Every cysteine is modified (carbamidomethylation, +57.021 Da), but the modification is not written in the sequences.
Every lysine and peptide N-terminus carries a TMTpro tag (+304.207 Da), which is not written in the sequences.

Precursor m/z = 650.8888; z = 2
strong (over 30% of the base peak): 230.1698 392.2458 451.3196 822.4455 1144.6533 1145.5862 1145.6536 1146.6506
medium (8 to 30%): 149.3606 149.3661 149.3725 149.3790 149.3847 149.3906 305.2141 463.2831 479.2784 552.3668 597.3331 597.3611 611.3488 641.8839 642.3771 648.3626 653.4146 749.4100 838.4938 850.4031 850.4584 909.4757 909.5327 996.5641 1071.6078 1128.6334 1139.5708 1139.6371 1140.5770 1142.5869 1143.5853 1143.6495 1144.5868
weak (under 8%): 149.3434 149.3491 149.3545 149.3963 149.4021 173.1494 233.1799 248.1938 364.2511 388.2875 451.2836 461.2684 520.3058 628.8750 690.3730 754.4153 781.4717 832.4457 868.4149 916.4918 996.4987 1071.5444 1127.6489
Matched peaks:
b1 392.2458
y1 451.3196
b4 648.3626
y3 653.4146
tag ion 305.2141
y2 552.3668
precursor-H2O^2 641.8839
y5 838.4938
y6 909.5327
b2 463.2831
b5 749.4100
precursor-NH3^2 642.3771
b6 850.4584
b3 520.3058
a1 364.2511
y4 781.4717
b6-H2O 832.4457
Shortlist:
* SAGQTTK, very high
Elemental formula: C43[13C]14H99N11[15N]4O18
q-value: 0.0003
Precursor neutral mass: 1299.763 Da
Order taken from the database: none

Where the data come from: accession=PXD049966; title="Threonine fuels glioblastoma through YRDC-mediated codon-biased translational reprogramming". Biological source: Homo sapiens. The sample: strain: GSC456; material: glioblastoma stem cells; health: glioblastoma; fraction: 04. Cleavage enzyme: trypsin. Fragmentation by HCD; spectra measured on Orbitrap Fusion Lumos.